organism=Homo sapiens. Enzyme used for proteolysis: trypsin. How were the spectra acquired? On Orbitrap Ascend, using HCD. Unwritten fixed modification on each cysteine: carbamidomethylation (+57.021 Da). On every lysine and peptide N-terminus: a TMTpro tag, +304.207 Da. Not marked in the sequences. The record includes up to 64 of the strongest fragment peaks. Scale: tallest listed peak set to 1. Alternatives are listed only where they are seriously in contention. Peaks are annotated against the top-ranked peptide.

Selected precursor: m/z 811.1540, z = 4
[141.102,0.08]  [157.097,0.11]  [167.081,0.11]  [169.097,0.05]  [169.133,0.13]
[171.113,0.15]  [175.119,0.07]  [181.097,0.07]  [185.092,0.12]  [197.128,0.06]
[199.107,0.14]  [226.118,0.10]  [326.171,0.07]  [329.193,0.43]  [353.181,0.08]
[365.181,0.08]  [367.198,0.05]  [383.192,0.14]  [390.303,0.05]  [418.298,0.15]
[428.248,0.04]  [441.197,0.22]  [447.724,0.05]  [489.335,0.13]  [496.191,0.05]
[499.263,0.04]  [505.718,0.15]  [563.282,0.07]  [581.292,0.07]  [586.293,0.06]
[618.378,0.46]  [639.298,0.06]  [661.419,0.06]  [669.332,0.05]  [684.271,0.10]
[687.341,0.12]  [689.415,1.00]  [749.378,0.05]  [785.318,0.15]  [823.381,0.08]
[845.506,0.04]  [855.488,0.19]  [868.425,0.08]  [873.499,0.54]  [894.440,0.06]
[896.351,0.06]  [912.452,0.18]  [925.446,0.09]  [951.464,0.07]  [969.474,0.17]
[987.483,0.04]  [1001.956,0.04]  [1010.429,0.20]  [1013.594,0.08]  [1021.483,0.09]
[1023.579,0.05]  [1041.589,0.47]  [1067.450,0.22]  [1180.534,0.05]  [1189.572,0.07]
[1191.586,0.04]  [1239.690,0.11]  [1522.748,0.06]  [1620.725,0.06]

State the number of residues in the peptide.
The peptide has 29 residues.

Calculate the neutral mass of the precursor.
Using (m/z − 1.00728) × 4, the mass is 3240.587 Da.

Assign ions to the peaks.
y1 = 175.119, y3 = 329.193, y4 = 496.191, y6 = 684.271, y7 = 785.318, y9 = 1010.429, y9++ = 505.718, y10 = 1067.450, y11 = 1180.534, y15 = 1620.725, y19++ = 1001.956, b1 = 418.298, b2 = 489.335, b3 = 618.378, b4 = 689.415, b6 = 873.499, b8 = 1041.589, b10 = 1239.690, y5-H3PO4 = 499.263, y6-H3PO4 = 586.293, y7-H3PO4 = 687.341, y8-NH3 = 896.351, y9-H3PO4 = 912.452, y10-H3PO4 = 969.474, y15-H3PO4 = 1522.748, b6-H2O = 855.488, b8-H2O = 1023.579, a1 = 390.303, a4 = 661.419, a6 = 845.506, a8 = 1013.594, int(AP-CO) = 141.102, int(PS-CO) = 157.097, int(PS-H2O) = 167.081, int(AP) = 169.097, int(PV-CO) = 169.133, int(LG) = 171.113, int(PT-H2O) = 181.097, int(PS) = 185.092, int(PV) = 197.128, int(PT) = 199.107, int(PQ) = 226.118, int(PVE) = 326.171, int(APSP) = 353.181, int(PAPT) = 367.198, int(PTPS) = 383.192, int(PVED) = 441.197, int(PTPSPT) = 581.292, int(PTPVED) = 639.298

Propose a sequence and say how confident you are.
LAEAPSPAPTPSPTPVEDLGPQTSTS(ph)PGR
Conf.: 98%

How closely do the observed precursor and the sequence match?
With a calculated m/z of 811.1542, the error comes to -0.2 ppm.

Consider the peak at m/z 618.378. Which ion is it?
Identity of m/z 618.378: b3 - the first 3 residues (LAE), charge 1+.